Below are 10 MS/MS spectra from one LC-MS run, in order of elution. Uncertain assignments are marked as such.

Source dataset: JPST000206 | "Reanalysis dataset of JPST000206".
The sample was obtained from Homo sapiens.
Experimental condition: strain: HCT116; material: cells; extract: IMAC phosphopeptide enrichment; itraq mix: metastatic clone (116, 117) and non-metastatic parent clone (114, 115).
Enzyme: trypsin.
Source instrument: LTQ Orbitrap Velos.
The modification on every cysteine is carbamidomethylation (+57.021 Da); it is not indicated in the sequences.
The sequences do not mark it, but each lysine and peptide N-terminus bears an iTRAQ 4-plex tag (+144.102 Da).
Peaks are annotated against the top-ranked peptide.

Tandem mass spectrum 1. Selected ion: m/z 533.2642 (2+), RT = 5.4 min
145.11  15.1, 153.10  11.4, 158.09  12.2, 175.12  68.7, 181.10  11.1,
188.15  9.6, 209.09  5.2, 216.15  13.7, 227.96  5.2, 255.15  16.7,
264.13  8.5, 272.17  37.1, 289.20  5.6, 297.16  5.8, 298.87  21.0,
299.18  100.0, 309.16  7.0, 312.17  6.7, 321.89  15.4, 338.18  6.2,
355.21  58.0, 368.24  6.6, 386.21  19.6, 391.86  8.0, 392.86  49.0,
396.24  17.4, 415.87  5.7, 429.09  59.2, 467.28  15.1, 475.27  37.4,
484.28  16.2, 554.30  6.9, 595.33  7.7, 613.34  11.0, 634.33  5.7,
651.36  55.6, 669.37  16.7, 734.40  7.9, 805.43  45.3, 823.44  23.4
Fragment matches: y1 +R 175.12, y2 +P 272.17, y6 669.37, b1 +A 216.15, y1-NH3 158.09, y2-NH3 255.15, y3-H2O 355.21, y5-H2O 554.30, y6-H2O 651.36, b2-H3PO4 299.18, b3-H3PO4 396.24, b4-H3PO4 467.28, b5-H3PO4 595.33, a1 188.15, precursor-H3PO4²⁺ 484.28, int PAQ 297.16, tag ion 145.11
Best candidate: AT(+79.97)PAQTPR
ID confidence: high
PTMs: phosphorylation on T2
Formula: C39[13C]3H73N13[15N]O16P
Theoretical neutral mass: 1064.5138 Da
Precursor mass error: +0.1 ppm
From protein: DNA replication licensing factor MCM4 (MCM4, P33991)
Taxon: Homo sapiens

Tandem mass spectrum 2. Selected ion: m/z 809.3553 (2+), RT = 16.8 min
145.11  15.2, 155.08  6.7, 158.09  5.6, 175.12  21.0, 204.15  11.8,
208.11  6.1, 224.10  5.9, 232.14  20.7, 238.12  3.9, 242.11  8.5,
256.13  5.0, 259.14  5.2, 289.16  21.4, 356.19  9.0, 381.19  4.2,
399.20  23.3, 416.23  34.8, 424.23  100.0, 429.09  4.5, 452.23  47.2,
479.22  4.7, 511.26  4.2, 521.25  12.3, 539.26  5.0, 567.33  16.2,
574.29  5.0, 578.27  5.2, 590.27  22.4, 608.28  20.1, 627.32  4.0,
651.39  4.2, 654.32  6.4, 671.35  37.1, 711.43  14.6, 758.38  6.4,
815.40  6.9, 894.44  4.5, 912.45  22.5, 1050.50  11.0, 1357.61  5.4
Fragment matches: y1 +R 175.12, y4 +PGS 416.23, y6 +GT 574.29, y7 +P 671.35, y8 +S 758.38, y9 +G 815.40, y10 +P 912.45, b1 +S 232.14, b2 +G 289.16, b3 +Y 452.23, b4 +S 539.26, y1-NH3 158.09, y4-NH3 399.20, y7-NH3 654.32, y10-H2O 894.44, b4-H2O 521.25, b5-H3PO4 608.28, a1 204.15, a3 424.23, a4 511.26, int PG 155.08, int PGS-H2O 224.10, int PGT-H2O 238.12, int PGS 242.11, int PGT 256.13, tag ion 145.11
Best candidate: SGYSS(+79.97)PGSPGTPGSR
ID confidence: high
PTMs: phosphorylation on S5
Formula: C61[13C]3H101N19[15N]O27P
Theoretical neutral mass: 1616.6954 Da
Precursor mass error: +0.4 ppm
From protein: Microtubule-associated protein tau (MAPT, P10636)
Taxon: Homo sapiens

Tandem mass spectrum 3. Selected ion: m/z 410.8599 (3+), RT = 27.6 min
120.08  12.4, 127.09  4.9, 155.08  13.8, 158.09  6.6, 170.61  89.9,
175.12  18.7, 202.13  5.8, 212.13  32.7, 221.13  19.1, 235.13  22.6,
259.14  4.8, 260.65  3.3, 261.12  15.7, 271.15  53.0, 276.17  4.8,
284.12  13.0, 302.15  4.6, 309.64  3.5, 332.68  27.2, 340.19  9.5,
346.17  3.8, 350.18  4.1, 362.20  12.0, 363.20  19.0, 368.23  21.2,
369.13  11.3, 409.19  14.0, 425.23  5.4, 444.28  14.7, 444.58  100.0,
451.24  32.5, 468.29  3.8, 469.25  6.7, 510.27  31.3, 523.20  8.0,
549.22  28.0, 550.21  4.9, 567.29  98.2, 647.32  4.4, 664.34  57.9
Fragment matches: y1 +R 175.12, y2 +T 276.17, y3 +S 363.20, y4 +F 510.27, y5 +G 567.29, y6 +P 664.34, y6²⁺ 332.68, b1 +G 202.13, b2 +S(+79.97) 369.13, y1-NH3 158.09, y2-NH3 259.14, y3-NH3 346.17, y6-NH3 647.32, b2-H3PO4 271.15, b4-H3PO4 469.25, b4-H2O 549.22, int PG-CO 127.09, int PG 155.08, int PGF 302.15, F immonium 120.08
Best candidate: GS(+79.97)PTPGFSTR
ID confidence: high
PTMs: phosphorylation on S2
Formula: C47[13C]3H80N14[15N]O19P
Theoretical neutral mass: 1229.5564 Da
Precursor mass error: +1.2 ppm
From protein: Protein FAM83H (FAM83H, Q6ZRV2)
Taxon: Homo sapiens

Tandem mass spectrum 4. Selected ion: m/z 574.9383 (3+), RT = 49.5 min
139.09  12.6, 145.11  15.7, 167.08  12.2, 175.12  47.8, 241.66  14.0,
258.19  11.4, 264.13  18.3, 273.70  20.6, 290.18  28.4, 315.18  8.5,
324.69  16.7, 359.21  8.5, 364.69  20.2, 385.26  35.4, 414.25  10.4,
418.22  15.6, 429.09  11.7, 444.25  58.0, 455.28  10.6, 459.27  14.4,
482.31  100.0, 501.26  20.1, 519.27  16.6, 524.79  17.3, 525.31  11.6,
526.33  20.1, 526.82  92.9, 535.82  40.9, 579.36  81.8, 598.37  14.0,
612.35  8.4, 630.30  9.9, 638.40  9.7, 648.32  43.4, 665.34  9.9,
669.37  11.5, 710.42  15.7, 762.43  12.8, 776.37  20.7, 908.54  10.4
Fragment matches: y1 +R 175.12, y3 +PI 385.26, y4 +P 482.31, y4²⁺ 241.66, y5 +P 579.36, y5²⁺ 290.18, b1 +I 258.19, b2 +C 418.22, b3 +T 519.27, b4 +E 648.32, b5 +Q 776.37, y6-H3PO4²⁺ 324.69, y7-H3PO4 762.43, b3-H2O 501.26, b4-H2O 630.30, tag ion 145.11
Best candidate: ICTEQSNS(+79.97)PPPIR
ID confidence: high
PTMs: phosphorylation on S8
Formula: C66[13C]3H116N20[15N]O26PS
Theoretical neutral mass: 1721.7930 Da
Precursor mass error: +0.1 ppm
From protein: Tyrosine-protein phosphatase non-receptor type 14 (PTPN14, Q15678)
Taxon: Homo sapiens

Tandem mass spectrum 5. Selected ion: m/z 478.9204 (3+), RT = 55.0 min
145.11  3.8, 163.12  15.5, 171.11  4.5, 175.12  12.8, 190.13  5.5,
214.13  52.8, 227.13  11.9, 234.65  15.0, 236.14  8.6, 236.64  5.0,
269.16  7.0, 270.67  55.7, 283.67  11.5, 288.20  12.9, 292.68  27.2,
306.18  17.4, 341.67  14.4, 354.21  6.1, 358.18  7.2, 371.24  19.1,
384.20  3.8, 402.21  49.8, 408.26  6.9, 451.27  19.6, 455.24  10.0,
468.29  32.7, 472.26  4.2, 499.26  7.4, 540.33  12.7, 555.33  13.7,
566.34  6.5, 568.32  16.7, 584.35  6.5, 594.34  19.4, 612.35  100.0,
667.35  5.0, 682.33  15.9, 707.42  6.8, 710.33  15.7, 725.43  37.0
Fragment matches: y1 +R 175.12, y3 +PV 371.24, y4 +P 468.29, y4²⁺ 234.65, y5 +S 555.33, y6 +G 612.35, y7 +I 725.43, b5 710.33, y3-NH3 354.21, y4-NH3 451.27, y5-H2O²⁺ 269.16, y6-H2O 594.34, y7-H2O 707.42, b3-H3PO4 402.21, b4-H3PO4 499.26, a5 682.33, int IG 171.11, tag ion 145.11
Best candidate: STS(+79.97)PIIGSPPVR
ID confidence: medium
Close rivals: S(+79.97)TSPIIGSPPVR (very low); ST(+79.97)SPIIGSPPVR (very low)
Same sequence; the site is what is uncertain.
From protein: Protein PAT1 homolog 1 (PATL1, Q86TB9)
Taxon: Homo sapiens

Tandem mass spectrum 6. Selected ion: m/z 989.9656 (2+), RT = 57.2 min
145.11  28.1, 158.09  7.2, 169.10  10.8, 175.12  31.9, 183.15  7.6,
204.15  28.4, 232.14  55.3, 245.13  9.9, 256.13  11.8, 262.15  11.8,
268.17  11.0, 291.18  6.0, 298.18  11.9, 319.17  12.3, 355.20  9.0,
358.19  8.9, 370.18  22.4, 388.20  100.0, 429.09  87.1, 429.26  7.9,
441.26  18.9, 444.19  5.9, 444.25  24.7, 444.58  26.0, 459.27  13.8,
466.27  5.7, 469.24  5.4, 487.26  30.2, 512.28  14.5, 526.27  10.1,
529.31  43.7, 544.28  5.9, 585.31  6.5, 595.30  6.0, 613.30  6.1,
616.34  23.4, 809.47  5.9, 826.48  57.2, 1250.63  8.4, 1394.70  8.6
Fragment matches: y1 +R 175.12, y2 +S 262.15, y5 +PAV 529.31, y6 +S 616.34, y8 +PI 826.48, y12 1250.63, y14 +GS 1394.70, b1 +S 232.14, b2 +S 319.17, y1-NH3 158.09, y2-NH3 245.13, y5-NH3 512.28, b3-H3PO4 388.20, b4-H3PO4 487.26, a1 204.15, a2 291.18, int PA 169.10, int SPA 256.13, int PAV 268.17, int PIS 298.18, int SPAV 355.20, int PISPA 466.27, tag ion 145.11
Best candidate: SSS(+79.97)VGSSSSYPISPAVSR
ID confidence: fairly high
PTMs: phosphorylation on S3
Formula: C77[13C]3H132N22[15N]O33P
Theoretical neutral mass: 1977.9167 Da
Precursor mass error: -0.0 ppm
From protein: Plectin (PLEC, Q15149)
Taxon: Homo sapiens

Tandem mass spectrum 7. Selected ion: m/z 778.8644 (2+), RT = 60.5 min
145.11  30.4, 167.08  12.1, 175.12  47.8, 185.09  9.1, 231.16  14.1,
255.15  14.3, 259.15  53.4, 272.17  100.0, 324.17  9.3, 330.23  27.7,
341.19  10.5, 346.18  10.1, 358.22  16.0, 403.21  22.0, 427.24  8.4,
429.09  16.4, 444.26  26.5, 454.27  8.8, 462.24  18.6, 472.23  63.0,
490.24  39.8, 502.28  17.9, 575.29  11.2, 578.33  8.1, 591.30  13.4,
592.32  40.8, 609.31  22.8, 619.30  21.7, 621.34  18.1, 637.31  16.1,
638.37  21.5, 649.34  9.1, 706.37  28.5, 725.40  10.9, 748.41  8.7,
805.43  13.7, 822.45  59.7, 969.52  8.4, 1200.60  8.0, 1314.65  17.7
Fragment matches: y1 +R 175.12, y2 +P 272.17, b1 +N 259.15, b2 +S 346.18, b3 +G 403.21, b4 +S 490.24, b5 +F 637.31, y2-NH3 255.15, y3-H3PO4 341.19, y4-H3PO4 454.27, y6-H3PO4 638.37, y7-H3PO4 725.40, y8-H3PO4 822.45, y9-H3PO4 969.52, y12-H3PO4 1200.60, b4-H2O 472.23, b5-H2O 619.30, a1 231.16, a4 462.24, a5 609.31, int PS-H2O 167.08, int PS 185.09, tag ion 145.11
Best candidate: NSGSFPSPSIS(+79.97)PR
ID confidence: high
PTMs: phosphorylation on S11
Formula: C61[13C]3H102N18[15N]O24P
Theoretical neutral mass: 1555.7154 Da
Precursor mass error: -0.7 ppm
From protein: Microtubule-associated tumor suppressor 1 (MTUS1, Q9ULD2)
Taxon: Homo sapiens

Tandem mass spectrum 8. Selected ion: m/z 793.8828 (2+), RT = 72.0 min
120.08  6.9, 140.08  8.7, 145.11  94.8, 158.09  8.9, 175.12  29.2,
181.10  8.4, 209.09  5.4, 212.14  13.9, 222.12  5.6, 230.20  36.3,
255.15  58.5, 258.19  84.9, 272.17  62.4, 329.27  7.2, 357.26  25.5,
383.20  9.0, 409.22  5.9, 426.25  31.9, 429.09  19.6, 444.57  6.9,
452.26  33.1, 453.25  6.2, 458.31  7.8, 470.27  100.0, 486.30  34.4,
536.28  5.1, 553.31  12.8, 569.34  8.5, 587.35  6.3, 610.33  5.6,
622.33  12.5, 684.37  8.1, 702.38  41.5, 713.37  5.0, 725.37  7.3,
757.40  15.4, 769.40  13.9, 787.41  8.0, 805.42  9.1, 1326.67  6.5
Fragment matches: y1 +R 175.12, y2 +P 272.17, y4 +PT 470.27, b1 +L 258.19, b2 +V 357.26, b3 +E 486.30, b4 +T 587.35, b5 +D 702.38, y1-NH3 158.09, y2-NH3 255.15, y4-H2O 452.26, y4-NH3 453.25, y5-H3PO4 553.31, y7-H3PO4 787.41, b4-H2O 569.34, b5-H2O 684.37, a1 230.20, a2 329.27, a3 458.31, F immonium 120.08, tag ion 145.11
Best candidate: LVETDFST(+79.97)PTPR
ID confidence: fairly high
Close rivals: LVETDFS(+79.97)TPTPR (very low)
Same sequence; the site is what is uncertain.
PTMs: phosphorylation on T8
Formula: C64[13C]3H108N16[15N]O25P
Theoretical neutral mass: 1585.7511 Da
Precursor mass error: -0.0 ppm
From protein: Mis18-binding protein 1 (MIS18BP1, Q6P0N0)
Taxon: Homo sapiens

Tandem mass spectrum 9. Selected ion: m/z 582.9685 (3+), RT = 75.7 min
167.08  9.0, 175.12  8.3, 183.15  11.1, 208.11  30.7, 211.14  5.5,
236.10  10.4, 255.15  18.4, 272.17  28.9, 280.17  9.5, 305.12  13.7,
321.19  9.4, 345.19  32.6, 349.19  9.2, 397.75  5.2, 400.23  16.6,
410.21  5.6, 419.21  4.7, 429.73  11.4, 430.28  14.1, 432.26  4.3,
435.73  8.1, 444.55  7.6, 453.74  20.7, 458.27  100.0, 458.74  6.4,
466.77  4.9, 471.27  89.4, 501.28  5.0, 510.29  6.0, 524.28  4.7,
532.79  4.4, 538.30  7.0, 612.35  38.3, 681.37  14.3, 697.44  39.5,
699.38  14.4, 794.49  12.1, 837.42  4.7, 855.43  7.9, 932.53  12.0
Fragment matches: y1 +R 175.12, y2 +P 272.17, y3 +Q 400.23, y4 +A 471.27, y6 +LL 697.44, y7 +P 794.49, y7²⁺ 397.75, b2 +AE 345.19, b3 +L 458.27, b5 +PG 612.35, b6 +S 699.38, y2-NH3 255.15, y8-H3PO4²⁺ 432.26, b6-H2O 681.37, b8-H3PO4 855.43, a3 430.28, int LP-CO 183.15, int LP 211.14
Best candidate: AELPGSSS(+79.97)PLLAQPR
ID confidence: fairly high
Close rivals: AELPGSS(+79.97)SPLLAQPR (very low)
Same sequence; the site is what is uncertain.
PTMs: phosphorylation on S8
Formula: C70[13C]3H124N20[15N]O26P
Theoretical neutral mass: 1745.8835 Da
Precursor mass error: +0.1 ppm
From protein: Rho GTPase-activating protein 39 (ARHGAP39, Q9C0H5)
Taxon: Homo sapiens

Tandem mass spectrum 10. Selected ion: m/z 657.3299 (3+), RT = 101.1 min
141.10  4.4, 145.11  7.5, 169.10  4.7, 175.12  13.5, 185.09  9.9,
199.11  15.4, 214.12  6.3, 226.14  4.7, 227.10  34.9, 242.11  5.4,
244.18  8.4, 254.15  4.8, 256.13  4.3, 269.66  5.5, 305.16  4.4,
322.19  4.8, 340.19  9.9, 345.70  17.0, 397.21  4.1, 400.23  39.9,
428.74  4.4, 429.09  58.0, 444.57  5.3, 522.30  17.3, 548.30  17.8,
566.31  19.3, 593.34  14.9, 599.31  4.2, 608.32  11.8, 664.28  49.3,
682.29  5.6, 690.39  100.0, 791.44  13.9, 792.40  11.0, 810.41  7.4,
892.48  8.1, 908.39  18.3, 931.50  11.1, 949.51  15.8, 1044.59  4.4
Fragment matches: y1 +R 175.12, y2 +F 322.19, y4 +SI 522.30, y5 +A 593.34, y6 +P 690.39, y6²⁺ 345.70, y7 +T 791.44, y8 +T 892.48, y9 +G 949.51, b1 +V 244.18, b5 682.29, b7 +PE 908.39, y2-NH3 305.16, y9-H2O 931.50, y10-H2O 1044.59, b3-H3PO4 400.23, b5-H2O 664.28, b7-H3PO4 810.41, int PA-CO 141.10, int PA 169.10, int PS 185.09, int TP 199.11, int PE 227.10, int PAS 256.13, int PEL 340.19, int PELG 397.21, int PELGTT 599.31, tag ion 145.11
Best candidate: VSS(+79.97)PSPELGTTPASIFR
ID confidence: medium
Close rivals: VS(+79.97)SPSPELGTTPASIFR (very low)
Same sequence; the site is what is uncertain.
From protein: GAS2-like protein 1 (GAS2L1, Q99501)
Taxon: Homo sapiens